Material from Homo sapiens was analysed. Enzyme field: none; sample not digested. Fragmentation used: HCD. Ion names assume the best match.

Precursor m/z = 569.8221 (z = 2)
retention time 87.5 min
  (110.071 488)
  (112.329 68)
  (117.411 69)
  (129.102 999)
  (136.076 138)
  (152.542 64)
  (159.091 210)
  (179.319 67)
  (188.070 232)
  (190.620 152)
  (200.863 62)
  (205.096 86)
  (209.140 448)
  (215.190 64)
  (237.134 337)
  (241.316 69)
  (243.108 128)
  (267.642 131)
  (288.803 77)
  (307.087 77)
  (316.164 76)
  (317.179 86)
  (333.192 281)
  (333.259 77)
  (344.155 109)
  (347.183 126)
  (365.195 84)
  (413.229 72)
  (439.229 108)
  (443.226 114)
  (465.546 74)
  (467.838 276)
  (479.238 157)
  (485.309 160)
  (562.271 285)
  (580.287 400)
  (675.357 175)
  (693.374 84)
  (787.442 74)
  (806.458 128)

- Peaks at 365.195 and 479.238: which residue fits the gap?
  That is a gap of 114.043, so it matches asparagine (N) (residue mass 114.043).

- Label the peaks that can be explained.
  y1 at 205.096 | y2 at 333.192 | b2 at 237.134 | b3 at 365.195 | b4 at 479.238 | b5 at 580.287 | b6 at 693.374 | b6^2 at 347.183 | b7 at 806.458 | y2-NH3 at 316.164 | b5-H2O at 562.271 | b6-H2O at 675.357 | a2 at 209.140 | internal QN at 243.108 | internal QNT at 344.155 | internal VQNT at 443.226 | immonium H at 110.071 | immonium W at 159.091

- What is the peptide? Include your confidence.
  HVQNTIIKW [99%]

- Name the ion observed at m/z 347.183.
  m/z 347.183 is due to b6^2, that is, the first 6 residues (HVQNTI), charge 2+.

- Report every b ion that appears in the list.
  b2, b3, b4, b5, b6 and b7.

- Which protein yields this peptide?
  Caspase recruitment domain-containing protein 16 (CARD16, Q5EG05), residues 132 to 140.